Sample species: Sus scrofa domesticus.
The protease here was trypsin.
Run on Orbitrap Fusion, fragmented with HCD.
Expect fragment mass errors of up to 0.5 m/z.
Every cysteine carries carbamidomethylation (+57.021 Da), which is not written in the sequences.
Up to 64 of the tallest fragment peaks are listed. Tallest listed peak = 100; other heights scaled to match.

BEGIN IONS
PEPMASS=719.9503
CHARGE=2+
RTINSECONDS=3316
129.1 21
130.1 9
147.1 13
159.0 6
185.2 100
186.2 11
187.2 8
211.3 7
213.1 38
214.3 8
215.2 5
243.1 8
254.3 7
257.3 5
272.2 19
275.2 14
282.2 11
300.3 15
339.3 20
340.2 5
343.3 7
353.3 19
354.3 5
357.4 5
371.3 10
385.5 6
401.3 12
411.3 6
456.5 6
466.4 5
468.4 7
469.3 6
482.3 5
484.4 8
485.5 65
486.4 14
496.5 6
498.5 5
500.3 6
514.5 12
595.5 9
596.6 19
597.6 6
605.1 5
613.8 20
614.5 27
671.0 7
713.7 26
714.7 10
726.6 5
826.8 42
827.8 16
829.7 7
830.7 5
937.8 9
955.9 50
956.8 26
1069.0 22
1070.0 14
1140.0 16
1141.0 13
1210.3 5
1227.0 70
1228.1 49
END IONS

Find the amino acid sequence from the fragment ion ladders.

The 2+ precursor ion, m/z 719.9503, has neutral mass 1437.886 Da.

Take water plus a proton (19.018) as the start and read the y series from the C-terminus:
y1 147.1: +128.1 = K/Q
y? 485.5: +338.4 = a stretch that the mass alone does not identify
y? 614.5: +129.0 = E
y? 713.7: +99.2 = V
y? 826.8: +113.1 = L/I
y? 955.9: +129.1 = E
y? 1069.0: +113.1 = L/I
y? 1140.0: +71.0 = A
y? 1227.0: +87.0 = S
The last y ion falls 211.9 short of MH+, which corresponds to perhaps D + P, or L/I + V (order unknown)

b series read N-terminus first; origin at a proton (1.007):
b2 213.1: +212.1 = perhaps D + P, or L/I + V (order unknown)
b3 300.3: +87.2 = S
b4 371.3: +71.0 = A
b5 484.4: +113.1 = L/I
b7 726.6: +242.2 = perhaps E + L/I, or K/Q + N (order unknown)

These steps get as far as [212.1]SALELVE[338.4](K/Q), leaving the gaps open. I and L are not distinguished.

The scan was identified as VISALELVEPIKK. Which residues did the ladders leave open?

- VI: calculated 212.152, observed 212.1
- PIK: calculated 338.232, observed 338.4
Total: 1437.881 Da calculated, 1437.886 Da from the precursor.

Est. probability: 0.99
Explained peaks: 185.2: a2, 1227.0: y11, 485.5: y4, 955.9: y8, 1228.1: y11 M+1, 826.8: y7, 213.1: b2, 614.5: y5, 713.7: y6, 956.8: y8 M+1, 1069.0: y9, 353.3: b4-H2O, 596.6: y5-H2O, 1140.0: y10, 827.8: y7 M+1, 300.3: b3, 486.4: y4 M+1, 1070.0: y9 M+1, 1141.0: y10 M+1, 147.1: y1, 282.2: b3-H2O, 371.3: b4, 714.7: y6 M+1, 595.5: b6-H2O, 484.4: b5, 343.3: a4, 456.5: a5, 357.4: y6++, 605.1: y11-H2O++, 354.3: b4-H2O M+1, 257.3: y2-H2O, 466.4: b5-H2O, 726.6: b7